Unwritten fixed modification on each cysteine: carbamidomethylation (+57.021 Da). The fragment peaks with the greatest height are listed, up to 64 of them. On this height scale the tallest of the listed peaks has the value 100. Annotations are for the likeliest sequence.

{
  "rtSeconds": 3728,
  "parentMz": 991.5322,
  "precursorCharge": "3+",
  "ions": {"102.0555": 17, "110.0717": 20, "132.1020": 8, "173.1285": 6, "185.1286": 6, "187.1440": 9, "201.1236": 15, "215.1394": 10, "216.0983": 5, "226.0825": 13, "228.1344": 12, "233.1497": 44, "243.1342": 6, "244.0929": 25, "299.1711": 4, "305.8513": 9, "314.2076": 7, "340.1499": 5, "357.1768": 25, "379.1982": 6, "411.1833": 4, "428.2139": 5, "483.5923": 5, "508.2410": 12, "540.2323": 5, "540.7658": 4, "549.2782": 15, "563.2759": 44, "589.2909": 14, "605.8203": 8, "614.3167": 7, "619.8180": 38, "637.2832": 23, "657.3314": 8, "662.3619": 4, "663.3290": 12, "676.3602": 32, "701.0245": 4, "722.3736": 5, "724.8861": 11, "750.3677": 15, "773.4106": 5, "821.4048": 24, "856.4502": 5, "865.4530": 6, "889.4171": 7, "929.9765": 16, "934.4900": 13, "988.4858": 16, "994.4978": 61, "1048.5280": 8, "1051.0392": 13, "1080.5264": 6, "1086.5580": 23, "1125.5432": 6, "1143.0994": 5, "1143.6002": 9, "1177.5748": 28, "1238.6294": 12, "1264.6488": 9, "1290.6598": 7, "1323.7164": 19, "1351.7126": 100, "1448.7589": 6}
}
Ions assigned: 132.1020 y1 | 233.1497 y2 | 889.4171 b8 | 988.4858 b9 | 1125.5432 b10 | 563.2759 b10^2+ | 1238.6294 b11 | 619.8180 b11^2+ | 1351.7126 b12 | 676.3602 b12^2+ | 1448.7589 b13 | 724.8861 b13^2+ | 773.4106 b14^2+ | 865.4530 b16^2+ | 929.9765 b17^2+ | 994.4978 b18^2+ | 1051.0392 b19^2+ | 1086.5580 b20^2+ | 1143.0994 b21^2+ | 1264.6488 b23^2+ | 215.1394 y2-H2O | 314.2076 y3-H2O | 856.4502 b16-H2O^2+ | 1323.7164 a12 | 173.1285 int(VT-CO) | 185.1286 int(LA) | 201.1236 int(VT) | 216.0983 int(NT) | 226.0825 int(NE-H2O) | 228.1344 int(LN) | 243.1342 int(EL) | 244.0929 int(NE) | 299.1711 int(ALN) | 357.1768 int(LNE) | 379.1982 int(PPPS) | 428.2139 int(ALNE) | 508.2410 int(PPPSE) | 540.2323 int(PPSEE) | 637.2832 int(PPPSEE) | 102.0555 Imm-E | 110.0717 Imm-H | 1143.6002 b21^2+ isotope
Possible peptides:
* SGNTFRPEVHLLPPPSEELALNELVTL (99%)
PTMs: none
Chemical formula: C134H214N34O42
Monoisotopic mass: 2971.5655 Da
Precursor mass error: +3.1 ppm
Share of listed intensity explained: 77%
Backbone bonds with an ion: 16 of 26
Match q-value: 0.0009
Peptide ends: one end was not made by the enzyme
Order not fixed by the main ion series: S1-E8, P15-S16, N22-E23, L24-V25

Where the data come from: The sample material stems from Homo sapiens. The digest was prepared with trypsin. Instrument and fragmentation method: Orbitrap Eclipse, HCD.